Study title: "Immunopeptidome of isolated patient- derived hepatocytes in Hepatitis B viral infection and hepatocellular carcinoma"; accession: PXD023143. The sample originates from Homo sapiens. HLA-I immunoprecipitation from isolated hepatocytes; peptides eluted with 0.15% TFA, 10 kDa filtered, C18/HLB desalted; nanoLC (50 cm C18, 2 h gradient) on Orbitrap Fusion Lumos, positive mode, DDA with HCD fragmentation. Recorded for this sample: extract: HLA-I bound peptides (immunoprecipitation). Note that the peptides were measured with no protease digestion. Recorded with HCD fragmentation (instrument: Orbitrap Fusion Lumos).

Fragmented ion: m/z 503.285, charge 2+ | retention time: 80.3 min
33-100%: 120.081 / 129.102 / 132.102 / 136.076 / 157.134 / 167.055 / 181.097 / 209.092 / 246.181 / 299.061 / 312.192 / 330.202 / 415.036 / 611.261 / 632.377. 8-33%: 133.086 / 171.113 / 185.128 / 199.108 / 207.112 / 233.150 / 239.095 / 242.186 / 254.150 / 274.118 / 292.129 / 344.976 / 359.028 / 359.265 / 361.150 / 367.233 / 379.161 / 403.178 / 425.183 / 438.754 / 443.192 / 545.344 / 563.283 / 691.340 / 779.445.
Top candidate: ALYQSLPTL, confident, 99%
Modified residues: none; Calculated mass: 1004.5542 Da; Matched intensity: 27%; Backbone bonds with an ion: 5 of 8; Taxon: Homo sapiens; Precursor neutral mass: 1004.555 Da; Residues the ladder does not order: A1-L2, Y3-S5
Assignments:
y1	132.102
y2	233.150
y3	330.202
b2	185.128
b5	563.283
y3-H2O	312.192
a2	157.134
int YQS-H2O	361.150
int YQS	379.161
Imm-Y	136.076